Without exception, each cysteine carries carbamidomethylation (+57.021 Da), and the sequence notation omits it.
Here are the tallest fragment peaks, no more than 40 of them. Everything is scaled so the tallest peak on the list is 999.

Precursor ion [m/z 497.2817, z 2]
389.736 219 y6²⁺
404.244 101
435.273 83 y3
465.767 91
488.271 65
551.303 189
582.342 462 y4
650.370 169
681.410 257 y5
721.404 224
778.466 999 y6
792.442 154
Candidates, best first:
* NTPVFFIR - 99%
Modifications: none
Calculated mass: 992.5444 Da
Backbone bonds with an ion: 4 of 7
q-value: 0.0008
Neutral mass: 992.549 Da
Residues whose order the peaks leave open: N1-T2, F6-R8

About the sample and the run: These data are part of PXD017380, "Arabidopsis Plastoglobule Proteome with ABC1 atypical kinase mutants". Sample source (organism): Arabidopsis thaliana. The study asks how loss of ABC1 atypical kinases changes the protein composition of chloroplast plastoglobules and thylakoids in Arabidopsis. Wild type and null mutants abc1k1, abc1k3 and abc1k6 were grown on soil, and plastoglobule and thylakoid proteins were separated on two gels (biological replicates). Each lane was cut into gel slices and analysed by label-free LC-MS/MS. Conditions of this sample: strain: Col-0; time: 2.5 weeks growth; medium: soil, 16 hour photoperiod. Proteolysis was carried out with trypsin. Acquired on Q Exactive.